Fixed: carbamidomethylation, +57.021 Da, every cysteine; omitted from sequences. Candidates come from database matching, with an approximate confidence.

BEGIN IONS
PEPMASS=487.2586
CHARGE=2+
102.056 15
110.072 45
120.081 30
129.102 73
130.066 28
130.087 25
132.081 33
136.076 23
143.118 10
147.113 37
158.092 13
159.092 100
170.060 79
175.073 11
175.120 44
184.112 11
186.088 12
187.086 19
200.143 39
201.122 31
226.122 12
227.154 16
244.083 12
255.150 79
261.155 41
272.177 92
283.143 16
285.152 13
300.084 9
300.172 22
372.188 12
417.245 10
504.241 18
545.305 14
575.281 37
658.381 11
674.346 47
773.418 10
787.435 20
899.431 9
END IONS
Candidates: {"WLAVEGGNK": 0.40, "LWAVEGGNK": 0.30, "WIEEAAVR": 0.10}
Neutral mass: 972.503 Da
Peak identities, assuming the first: E immonium = 102.056, y1-H2O = 129.102, y1-NH3 = 130.087, y1 = 147.113, W immonium = 159.092, y2 = 261.155, a2 = 272.177, b2 = 300.172, y5 = 504.241, y7 = 674.346, y8 = 787.435

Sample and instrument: The sample comes from Rattus norvegicus. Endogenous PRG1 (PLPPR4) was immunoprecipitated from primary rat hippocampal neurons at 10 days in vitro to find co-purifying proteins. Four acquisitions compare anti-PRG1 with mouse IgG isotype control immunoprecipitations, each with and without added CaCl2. Sample details: material: primary hippocampal neurons, immunoprecipitate; time: 10 days in vitro. The protease used was trypsin. Data were collected on Q Exactive HF-X. Multiply charged fragments may be listed at their singly charged m/z, since the data were charge-deconvoluted.